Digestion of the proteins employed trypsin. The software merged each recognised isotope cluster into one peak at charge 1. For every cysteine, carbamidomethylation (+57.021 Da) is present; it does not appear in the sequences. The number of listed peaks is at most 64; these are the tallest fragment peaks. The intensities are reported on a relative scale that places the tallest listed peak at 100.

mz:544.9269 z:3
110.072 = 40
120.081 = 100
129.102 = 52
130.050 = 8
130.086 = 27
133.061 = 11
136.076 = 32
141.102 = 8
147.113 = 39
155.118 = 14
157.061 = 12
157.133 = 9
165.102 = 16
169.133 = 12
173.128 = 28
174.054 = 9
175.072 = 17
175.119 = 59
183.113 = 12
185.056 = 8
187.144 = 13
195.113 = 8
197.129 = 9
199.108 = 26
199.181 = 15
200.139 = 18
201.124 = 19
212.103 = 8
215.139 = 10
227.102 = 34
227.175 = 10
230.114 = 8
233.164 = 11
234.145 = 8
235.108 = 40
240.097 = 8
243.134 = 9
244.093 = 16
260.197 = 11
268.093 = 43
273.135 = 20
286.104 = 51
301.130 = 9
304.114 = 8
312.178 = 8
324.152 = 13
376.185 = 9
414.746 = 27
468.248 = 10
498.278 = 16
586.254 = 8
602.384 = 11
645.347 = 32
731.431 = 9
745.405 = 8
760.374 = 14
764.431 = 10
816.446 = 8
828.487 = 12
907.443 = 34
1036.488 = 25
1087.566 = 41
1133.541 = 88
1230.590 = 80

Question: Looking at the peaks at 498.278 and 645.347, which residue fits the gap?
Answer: Delta = 147.069; match: phenylalanine (F) (residue mass 147.068).

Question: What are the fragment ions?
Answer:
y1: 175.119
y2: 312.178
y4: 498.278
y5: 645.347
y6: 760.374
y7: 907.443
y8: 1036.488
y9: 1133.541
y10: 1230.590
b3: 304.114
b2-H2O: 185.056
b3-H2O: 286.104
a2: 175.072
internal VP-CO: 169.133
internal TV-CO: 173.128
internal TV-H2O: 183.113
internal PP: 195.113
internal VP: 197.129
internal PE-CO: 199.108
internal TV: 201.124
internal PE: 227.102
internal FS: 235.108
internal PPEFD: 586.254
imm. H: 110.072
imm. F: 120.081

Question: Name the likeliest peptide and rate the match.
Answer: DSTVPPEFDFSVHR - secure

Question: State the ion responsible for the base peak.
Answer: m/z: 120.081 | Ion: imm. F | Description: the immonium ion of phenylalanine

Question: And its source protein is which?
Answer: Protein MAK10 homolog (LOC118272777, A0A9R0DX20, Spodoptera frugiperda), residues 702 to 715 (not unique: other genes encoding it, 1).

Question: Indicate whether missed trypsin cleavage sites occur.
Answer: None.

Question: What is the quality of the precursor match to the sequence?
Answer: +0.5 ppm, based on a calculated m/z of 544.9266.